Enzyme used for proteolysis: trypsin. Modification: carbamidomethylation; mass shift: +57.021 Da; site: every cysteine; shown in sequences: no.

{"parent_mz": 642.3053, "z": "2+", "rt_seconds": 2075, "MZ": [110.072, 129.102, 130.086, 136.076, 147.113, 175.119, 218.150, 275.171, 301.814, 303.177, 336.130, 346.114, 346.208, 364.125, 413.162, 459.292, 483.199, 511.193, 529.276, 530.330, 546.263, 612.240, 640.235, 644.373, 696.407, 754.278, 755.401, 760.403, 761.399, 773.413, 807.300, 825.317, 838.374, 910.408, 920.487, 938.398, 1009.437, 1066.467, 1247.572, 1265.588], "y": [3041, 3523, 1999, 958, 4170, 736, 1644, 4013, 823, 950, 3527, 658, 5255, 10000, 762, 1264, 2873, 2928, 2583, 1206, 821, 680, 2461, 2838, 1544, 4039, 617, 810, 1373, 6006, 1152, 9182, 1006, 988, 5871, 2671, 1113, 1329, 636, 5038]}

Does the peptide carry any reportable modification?
Yes, it is modified: cyclisation to pyroglutamate on the N-terminus.

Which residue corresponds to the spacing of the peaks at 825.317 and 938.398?
The difference is 113.081, which corresponds to leucine or isoleucine (L/I), residue mass 113.084.

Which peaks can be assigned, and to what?
147.113 y1
218.150 y2
275.171 y3
346.208 y4
459.292 y5
530.330 y6
644.373 y7
773.413 y8
920.487 y9
529.276 y10^2
364.125 b3
511.193 b4
640.235 b5
754.278 b6
825.317 b7
413.162 b7^2
938.398 b8
1009.437 b9
1066.467 b10
129.102 y1-H2O
130.086 y1-NH3
755.401 y8-H2O
346.114 b3-H2O
807.300 b7-H2O
336.130 a3
483.199 a4
612.240 a5
910.408 a8
110.072 Imm-H

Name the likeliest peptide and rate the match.
(-17.03)-QDHFENAIAGAK
Confidence: 0.99

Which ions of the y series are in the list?
y1, y2, y3, y4, y5, y6, y7, y8, y9 and y10.

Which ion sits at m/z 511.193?
Ion b4 is the peak at m/z 511.193: the first 4 residues (QDHF), charge 1+.